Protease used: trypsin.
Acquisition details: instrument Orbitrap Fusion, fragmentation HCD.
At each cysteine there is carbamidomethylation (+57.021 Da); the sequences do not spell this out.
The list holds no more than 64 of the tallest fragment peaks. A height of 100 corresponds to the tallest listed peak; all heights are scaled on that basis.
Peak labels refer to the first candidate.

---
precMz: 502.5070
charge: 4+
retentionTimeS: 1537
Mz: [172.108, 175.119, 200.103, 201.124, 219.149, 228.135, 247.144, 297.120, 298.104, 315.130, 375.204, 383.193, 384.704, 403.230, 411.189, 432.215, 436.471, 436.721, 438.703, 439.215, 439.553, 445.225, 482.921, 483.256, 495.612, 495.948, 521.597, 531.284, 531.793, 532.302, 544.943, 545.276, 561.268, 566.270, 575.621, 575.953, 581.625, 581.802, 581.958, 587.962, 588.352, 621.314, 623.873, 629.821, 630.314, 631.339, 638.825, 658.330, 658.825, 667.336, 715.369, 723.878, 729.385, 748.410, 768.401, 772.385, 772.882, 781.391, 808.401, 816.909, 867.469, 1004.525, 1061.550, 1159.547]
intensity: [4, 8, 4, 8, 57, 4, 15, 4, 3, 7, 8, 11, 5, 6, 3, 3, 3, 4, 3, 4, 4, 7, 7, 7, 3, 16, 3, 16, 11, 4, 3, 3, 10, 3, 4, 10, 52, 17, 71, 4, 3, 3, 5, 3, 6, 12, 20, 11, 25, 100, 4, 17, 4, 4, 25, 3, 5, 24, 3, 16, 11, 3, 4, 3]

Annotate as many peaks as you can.
175.119: y(1)+
403.230: y(3)+
631.339: y(5)+
768.401: y(6)+
384.704: y(6)++
867.469: y(7)+
1004.525: y(8)+
1061.550: y(9)+
531.284: y(9)++
581.802: y(10)++
638.825: y(11)++
667.336: y(12)++
445.225: y(12)+++
723.878: y(13)++
482.921: y(13)+++
781.391: y(14)++
816.909: y(15)++
544.943: y(15)+++
247.144: b(2)+
375.204: b(3)+
561.268: b(5)+
629.821: y(11)-H2O++
630.314: y(11)-NH3++
658.330: y(12)-H2O++
658.825: y(12)-NH3++
715.369: y(13)-NH3++
772.385: y(14)-H2O++
772.882: y(14)-NH3++
808.401: y(15)-NH3++
219.149: a(2)+
172.108: internal QA-CO
200.103: internal QA
228.135: internal VQ
315.130: internal QAD
483.256: y(13)+++ iso1
545.276: y(15)+++ iso1

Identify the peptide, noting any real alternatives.
FVQADIGNTGHVHEVLDR (very high)

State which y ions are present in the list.
y1, y3, y5, y6, y7, y8, y9, y10, y11, y12, y13, y14 and y15.